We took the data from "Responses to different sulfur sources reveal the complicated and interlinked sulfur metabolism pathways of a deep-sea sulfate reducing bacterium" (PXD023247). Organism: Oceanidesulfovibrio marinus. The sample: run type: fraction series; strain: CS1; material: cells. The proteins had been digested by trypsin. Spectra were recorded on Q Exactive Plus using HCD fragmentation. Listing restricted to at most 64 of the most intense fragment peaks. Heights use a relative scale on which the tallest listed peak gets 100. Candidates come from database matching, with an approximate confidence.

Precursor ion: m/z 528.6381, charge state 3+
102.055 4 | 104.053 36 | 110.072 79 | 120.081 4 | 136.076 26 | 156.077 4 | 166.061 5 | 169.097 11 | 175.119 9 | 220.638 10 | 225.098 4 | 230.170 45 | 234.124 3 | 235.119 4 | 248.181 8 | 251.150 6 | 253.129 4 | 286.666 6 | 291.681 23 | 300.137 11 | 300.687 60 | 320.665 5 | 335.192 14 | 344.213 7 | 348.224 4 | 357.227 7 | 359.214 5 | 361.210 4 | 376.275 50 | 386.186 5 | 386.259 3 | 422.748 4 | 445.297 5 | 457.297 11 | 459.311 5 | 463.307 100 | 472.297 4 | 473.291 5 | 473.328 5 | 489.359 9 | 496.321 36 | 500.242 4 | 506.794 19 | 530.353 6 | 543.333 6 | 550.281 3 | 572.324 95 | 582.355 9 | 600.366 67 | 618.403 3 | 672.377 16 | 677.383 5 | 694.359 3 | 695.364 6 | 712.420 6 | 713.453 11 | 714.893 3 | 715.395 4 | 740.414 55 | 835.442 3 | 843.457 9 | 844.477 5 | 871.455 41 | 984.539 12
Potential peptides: {"[+229.1629]-NLDPAMIHSK[+229.1629]": "99%"}
Modified residues: a TMT 6/10/11-plex tag on the N-terminus and a TMT 6/10/11-plex tag on K10; Elemental formula: C64[13C]8H120N16[15N]2O19S; Calculated mass: 1582.8907 Da; Precursor mass error: +1.1 ppm; Matched intensity: 76%; Backbone bonds with an ion: 8 of 9; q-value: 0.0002; Neutral mass: 1582.892 Da
Annotation:
* 376.275 = y1
* 463.307 = y2
* 600.366 = y3
* 300.687 = y3 2+
* 713.453 = y4
* 357.227 = y4 2+
* 422.748 = y5 2+
* 506.794 = y7 2+
* 344.213 = b1
* 457.297 = b2
* 572.324 = b3
* 740.414 = b5
* 871.455 = b6
* 984.539 = b7
* 445.297 = y2-H2O
* 582.355 = y3-H2O
* 291.681 = y3-H2O 2+
* 348.224 = y4-H2O 2+
* 712.420 = a5
* 843.457 = a6
* 169.097 = internal PA
* 225.098 = internal HS
* 251.150 = internal IH
* 300.137 = internal PAM
* 550.281 = internal PAMIH
* 104.053 = imm M
* 110.072 = imm H
* 230.170 = whole tag